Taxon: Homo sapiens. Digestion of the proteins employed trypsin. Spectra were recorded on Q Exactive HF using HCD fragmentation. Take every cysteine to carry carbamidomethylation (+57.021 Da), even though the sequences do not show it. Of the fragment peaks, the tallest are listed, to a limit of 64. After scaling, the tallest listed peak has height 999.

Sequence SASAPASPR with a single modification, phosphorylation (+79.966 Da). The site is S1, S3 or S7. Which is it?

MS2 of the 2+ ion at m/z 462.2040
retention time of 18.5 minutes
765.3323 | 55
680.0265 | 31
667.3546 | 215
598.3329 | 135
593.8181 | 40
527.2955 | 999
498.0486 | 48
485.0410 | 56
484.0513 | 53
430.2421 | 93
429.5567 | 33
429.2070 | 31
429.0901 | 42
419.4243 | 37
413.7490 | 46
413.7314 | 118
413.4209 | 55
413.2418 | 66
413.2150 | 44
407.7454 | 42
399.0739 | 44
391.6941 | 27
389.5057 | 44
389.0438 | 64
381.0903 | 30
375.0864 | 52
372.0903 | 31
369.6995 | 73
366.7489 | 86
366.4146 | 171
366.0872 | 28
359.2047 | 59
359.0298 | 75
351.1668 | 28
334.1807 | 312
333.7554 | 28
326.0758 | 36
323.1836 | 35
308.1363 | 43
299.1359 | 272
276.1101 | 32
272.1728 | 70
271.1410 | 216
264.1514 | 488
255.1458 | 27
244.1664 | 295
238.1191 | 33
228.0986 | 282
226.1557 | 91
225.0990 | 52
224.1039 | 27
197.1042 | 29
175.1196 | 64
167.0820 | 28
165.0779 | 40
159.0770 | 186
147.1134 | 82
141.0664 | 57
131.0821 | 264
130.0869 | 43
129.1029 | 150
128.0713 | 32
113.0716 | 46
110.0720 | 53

The peptide is SAS(+79.97)APASPR; the site is S3. Localization to S3 is in line with b2 at 159.0770 and y7 at 765.3323; localization to S1 is not. The modification must be on S3, not on S7, to fit y5^2 at 264.1514, y5 at 527.2955 and y6 at 598.3329.

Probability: 0.99
Annotation:
m/z 527.2955: y5
m/z 264.1514: y5^2
m/z 334.1807: y7-98^2
m/z 228.0986: b3-98
m/z 299.1359: b4-98
m/z 131.0821: a2
m/z 667.3546: y7-98
m/z 159.0770: b2
m/z 598.3329: y6
m/z 430.2421: y4
m/z 369.6995: y8-98^2
m/z 272.1728: y2
m/z 175.1196: y1
m/z 359.2047: y3
m/z 141.0664: b2-18
m/z 765.3323: y7
m/z 413.2150: parent-98^2
m/z 326.0758: b3
m/z 255.1458: y2-17